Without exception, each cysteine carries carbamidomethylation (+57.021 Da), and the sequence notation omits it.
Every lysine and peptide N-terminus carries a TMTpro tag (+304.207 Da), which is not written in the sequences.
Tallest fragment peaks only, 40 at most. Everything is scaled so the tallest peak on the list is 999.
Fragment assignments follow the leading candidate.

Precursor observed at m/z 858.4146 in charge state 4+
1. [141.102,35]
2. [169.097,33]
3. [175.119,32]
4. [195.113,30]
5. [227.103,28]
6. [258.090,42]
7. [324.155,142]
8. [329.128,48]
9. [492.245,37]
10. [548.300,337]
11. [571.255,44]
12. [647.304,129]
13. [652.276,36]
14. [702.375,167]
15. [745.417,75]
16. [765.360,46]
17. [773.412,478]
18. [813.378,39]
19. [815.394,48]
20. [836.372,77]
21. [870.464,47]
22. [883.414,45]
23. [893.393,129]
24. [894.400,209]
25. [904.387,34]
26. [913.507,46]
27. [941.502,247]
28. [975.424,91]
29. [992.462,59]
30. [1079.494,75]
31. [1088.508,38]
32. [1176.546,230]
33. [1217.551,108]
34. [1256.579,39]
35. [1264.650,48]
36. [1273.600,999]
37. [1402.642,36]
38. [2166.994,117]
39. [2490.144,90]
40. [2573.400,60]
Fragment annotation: 175.119: y1, 836.372: y6, 893.393: y7, 992.462: y8, 1079.494: y9, 1176.546: y10, 1273.600: y11, 1402.642: y12, 2166.994: y19, 2490.144: y22, 548.300: b3, 702.375: b5, 773.412: b6, 870.464: b7, 941.502: b8, 1264.650: b11, 1256.579: y11-NH3, 745.417: a6, 913.507: a8, 141.102: int AP-CO, 169.097: int AP, 195.113: int PP, 227.103: int PE, 258.090: int PC, 324.155: int PPE, 329.128: int PCA, 492.245: int PAPPE, 571.255: int PCALE, 647.304: int PPEPPE, 652.276: int PPEPCA
Leading candidate: AGDPGAPAPPEPPEPCALEPPSVGPCQFER
Estimated confidence: 90%
Molecular formula: C144[13C]7H229N37[15N]2O48S2; Precursor mass error: -0.0 ppm; Bond coverage: 14 of 29; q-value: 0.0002; Protein's organism: Rattus norvegicus; Neutral mass: 3429.629 Da; Order taken from the database: A1-D3, P4-G5, P9-E11, P12-L18, P25-E29

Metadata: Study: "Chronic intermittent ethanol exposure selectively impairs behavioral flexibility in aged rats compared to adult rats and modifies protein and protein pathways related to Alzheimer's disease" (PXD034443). The specimen is from Rattus norvegicus. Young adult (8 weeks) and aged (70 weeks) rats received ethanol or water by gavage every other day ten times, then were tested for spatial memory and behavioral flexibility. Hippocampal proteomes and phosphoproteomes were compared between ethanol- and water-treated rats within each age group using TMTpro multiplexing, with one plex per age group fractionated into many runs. Sample details: material: hippocampus; time: aged (70 weeks old at start); tmt mix: ethanol gavage and water gavage rats; fraction: 10. enzyme=trypsin. MS/MS acquired on Q Exactive HF.